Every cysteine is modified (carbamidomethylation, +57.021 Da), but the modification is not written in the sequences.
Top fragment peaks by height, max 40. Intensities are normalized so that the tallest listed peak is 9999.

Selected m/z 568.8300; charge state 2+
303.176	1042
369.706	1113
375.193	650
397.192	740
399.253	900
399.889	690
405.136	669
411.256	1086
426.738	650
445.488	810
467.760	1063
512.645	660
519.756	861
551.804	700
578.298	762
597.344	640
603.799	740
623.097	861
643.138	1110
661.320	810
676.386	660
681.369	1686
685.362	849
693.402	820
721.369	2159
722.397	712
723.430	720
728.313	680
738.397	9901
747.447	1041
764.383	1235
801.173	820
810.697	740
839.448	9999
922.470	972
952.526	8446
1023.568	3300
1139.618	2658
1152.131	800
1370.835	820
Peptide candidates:
* IALTGLQHAGR, secure
PTMs: none; Molecular formula: C49H85N17O14; Calculated monoisotopic mass: 1135.6462 Da; Source protein: Complex I assembly factor ACAD9, mitochondrial (Acad9, Q8JZN5); Taxon: Mus musculus; Observed mass: 1135.645 Da; Order not fixed by the main ion series: L6-H8, A9-R11
Interpreted peaks: 303.176 -> y(3)+, 369.706 -> y(7)++, 399.253 -> b(4)+, 467.760 -> y(9)-H2O++, 681.369 -> y(6)+, 721.369 -> y(7)-NH3+, 738.397 -> y(7)+, 839.448 -> y(8)+, 952.526 -> y(9)+, 1023.568 -> y(10)+

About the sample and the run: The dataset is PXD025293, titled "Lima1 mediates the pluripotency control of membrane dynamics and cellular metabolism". The sample was obtained from Mus musculus. Conditions of this sample: treatment: proximity-dependent biotinylation of Lima1 interactors; extract: anti-biotin antibody enrichment of biotinylated peptides. Digestion protease: trypsin. MS instrument: timsTOF Pro. Fragment m/z values are singly charged equivalents where a charge could be assigned, and as recorded otherwise.